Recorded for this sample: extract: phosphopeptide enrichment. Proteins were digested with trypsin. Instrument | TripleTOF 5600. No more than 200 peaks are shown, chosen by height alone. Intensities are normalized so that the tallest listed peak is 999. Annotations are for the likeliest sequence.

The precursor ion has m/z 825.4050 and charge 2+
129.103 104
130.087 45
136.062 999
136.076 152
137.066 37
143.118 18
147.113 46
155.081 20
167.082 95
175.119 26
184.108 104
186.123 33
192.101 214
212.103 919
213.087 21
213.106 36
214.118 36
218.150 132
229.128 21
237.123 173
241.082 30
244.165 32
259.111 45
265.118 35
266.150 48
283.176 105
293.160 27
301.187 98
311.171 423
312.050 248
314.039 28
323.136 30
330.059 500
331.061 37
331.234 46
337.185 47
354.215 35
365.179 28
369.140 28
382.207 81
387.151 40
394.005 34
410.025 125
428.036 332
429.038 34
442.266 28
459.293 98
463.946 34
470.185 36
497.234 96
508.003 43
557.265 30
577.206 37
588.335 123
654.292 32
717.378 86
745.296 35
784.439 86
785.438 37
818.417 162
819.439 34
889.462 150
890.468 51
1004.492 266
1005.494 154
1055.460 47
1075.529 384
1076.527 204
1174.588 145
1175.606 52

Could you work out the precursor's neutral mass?
1648.795 Da, which is the difference m/z − 1.00728 multiplied by 2.

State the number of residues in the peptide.
Residue count: 15.

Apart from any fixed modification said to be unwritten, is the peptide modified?
No, none to report.

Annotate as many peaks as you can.
129.103 is y_1-H2O, 130.087 is y_1-NH3, 136.076 is immonium Y, 147.113 is y_1, 218.150 is y_2, 237.123 is a_2, 265.118 is b_2, 311.171 is internal PNV, 331.234 is y_3, 369.140 is internal EEQ-H2O, 382.207 is internal PNVA, 387.151 is internal EEQ, 442.266 is y_4-NH3, 459.293 is y_4, 497.234 is internal PNVAD, 588.335 is y_5, 717.378 is y_6, 889.462 is y_8, 890.468 is y_8 13C, 1004.492 is y_9, 1005.494 is y_9 13C, 1075.529 is y_10, 1076.527 is y_10 13C, 1174.588 is y_11

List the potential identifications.
YTPNVADATEEQIAK (high, 99%)

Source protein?
Cytochrome d terminal oxidase subunit 1 (cydA_2, A0A486QDV2), residues 360 to 374 (shared; other genes: 2).

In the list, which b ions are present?
b2.

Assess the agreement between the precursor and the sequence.
Against the calculated m/z of 825.4045, the error is +0.6 ppm.

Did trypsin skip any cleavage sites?
No missed cleavages.